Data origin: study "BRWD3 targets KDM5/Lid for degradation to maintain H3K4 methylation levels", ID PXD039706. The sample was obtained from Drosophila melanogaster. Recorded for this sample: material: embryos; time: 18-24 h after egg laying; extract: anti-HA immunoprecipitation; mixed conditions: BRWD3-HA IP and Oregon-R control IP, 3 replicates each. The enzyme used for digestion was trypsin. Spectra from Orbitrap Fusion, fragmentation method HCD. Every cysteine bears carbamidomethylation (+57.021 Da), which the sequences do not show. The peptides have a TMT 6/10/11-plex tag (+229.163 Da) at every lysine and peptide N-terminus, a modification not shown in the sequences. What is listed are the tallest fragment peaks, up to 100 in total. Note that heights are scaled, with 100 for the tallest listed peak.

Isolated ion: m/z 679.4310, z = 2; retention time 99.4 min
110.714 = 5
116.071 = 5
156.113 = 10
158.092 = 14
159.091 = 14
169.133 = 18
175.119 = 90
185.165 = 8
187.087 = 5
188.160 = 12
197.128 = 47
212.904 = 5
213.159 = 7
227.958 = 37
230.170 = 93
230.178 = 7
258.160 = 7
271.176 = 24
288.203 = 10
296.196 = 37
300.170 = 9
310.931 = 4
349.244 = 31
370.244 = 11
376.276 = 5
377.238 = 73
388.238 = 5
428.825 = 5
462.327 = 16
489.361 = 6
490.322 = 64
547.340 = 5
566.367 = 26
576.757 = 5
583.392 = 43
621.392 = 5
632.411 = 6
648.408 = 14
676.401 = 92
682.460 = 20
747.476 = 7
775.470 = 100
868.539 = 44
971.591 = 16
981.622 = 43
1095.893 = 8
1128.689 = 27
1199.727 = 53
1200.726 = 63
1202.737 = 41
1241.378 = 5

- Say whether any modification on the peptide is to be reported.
  The answer is no.

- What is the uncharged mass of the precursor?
  1356.847 Da; that is (m/z − 1.00728) times 2.

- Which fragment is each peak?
  y1-NH3 158.092
imm W 159.091
internal-VP-CO 169.133
y1 175.119
internal-VL-CO 185.165
internal-VP 197.128
internal-VL 213.159
whole tag 230.170
y2-NH3 271.176
y2 288.203
internal-VPV 296.196
internal-LW 300.170
a1 349.244
y3-NH3 370.244
b1 377.238
a2 462.327
b2 490.322
y5-NH3 566.367
y5 583.392
a3 648.408
b3 676.401
y6 682.460
a4 747.476
b4 775.470
y7 868.539
b6 971.591
y8 981.622

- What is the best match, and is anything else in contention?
  FLWVPVVLR (confidence 99%)

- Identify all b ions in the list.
  b1, b2, b3, b4 and b6.